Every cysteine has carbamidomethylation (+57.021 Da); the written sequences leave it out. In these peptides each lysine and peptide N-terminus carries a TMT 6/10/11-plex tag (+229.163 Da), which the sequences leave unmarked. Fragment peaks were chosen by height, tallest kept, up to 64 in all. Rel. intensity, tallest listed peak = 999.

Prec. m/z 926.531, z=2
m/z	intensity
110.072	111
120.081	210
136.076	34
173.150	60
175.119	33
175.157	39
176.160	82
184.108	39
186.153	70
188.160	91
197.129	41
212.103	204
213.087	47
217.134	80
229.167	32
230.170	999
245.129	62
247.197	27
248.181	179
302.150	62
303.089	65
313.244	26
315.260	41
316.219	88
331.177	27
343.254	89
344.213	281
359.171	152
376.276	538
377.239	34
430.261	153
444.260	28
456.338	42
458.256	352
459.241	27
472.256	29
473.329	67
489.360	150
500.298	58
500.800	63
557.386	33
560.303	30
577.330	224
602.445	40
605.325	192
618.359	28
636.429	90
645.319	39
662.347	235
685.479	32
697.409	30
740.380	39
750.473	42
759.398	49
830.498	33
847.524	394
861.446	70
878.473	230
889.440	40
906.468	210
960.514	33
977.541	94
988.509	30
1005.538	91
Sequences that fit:
1. NNFGPFVPNFLK	firm, 99%
Modifications: only the fixed ones
Chemical formula: C84[13C]8H136N18[15N]2O20
Monoisotopic mass: 1851.0449 Da
Matched intensity: 76%
Backbone bonds with an ion: 11 of 11
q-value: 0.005
Source protein: Ornithine aminotransferase (OAT, Q6LFH8)
Protein positions: 165-176
Organism: Plasmodium falciparum
Measured neutral mass: 1851.047 Da
Peaks accounted for:
120.08,imm F
184.11,internal PN-CO
197.13,internal VP
212.10,internal PN
217.13,internal PF-CO
230.17,intact tag
245.13,internal PF
302.15,internal FGP
316.22,a1
344.21,b1
359.17,internal PNF
376.28,y1
430.26,a2
458.26,b2
472.26,internal PNFL
489.36,y2
577.33,a3
605.33,b3
636.43,y3
645.32,b4-NH3
662.35,b4
750.47,y4
759.40,b5
830.50,y5-NH3
847.52,y5
878.47,a6
889.44,b6-NH3
906.47,b6
977.54,a7
988.51,b7-NH3
1005.54,b7

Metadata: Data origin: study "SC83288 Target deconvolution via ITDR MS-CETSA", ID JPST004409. The sample was sourced from Plasmodium falciparum. Sample details: run type: fraction series; material: live cells; treatment: SC83288 dose series and vehicle (DMSO); thermal challenge temperature: 37 °C; TMT channels: 10-point SC83288 concentration range and DMSO; fraction: 8. Proteolysis was carried out with trypsin. Instrument used: Q Exactive. Fragmentation used: HCD.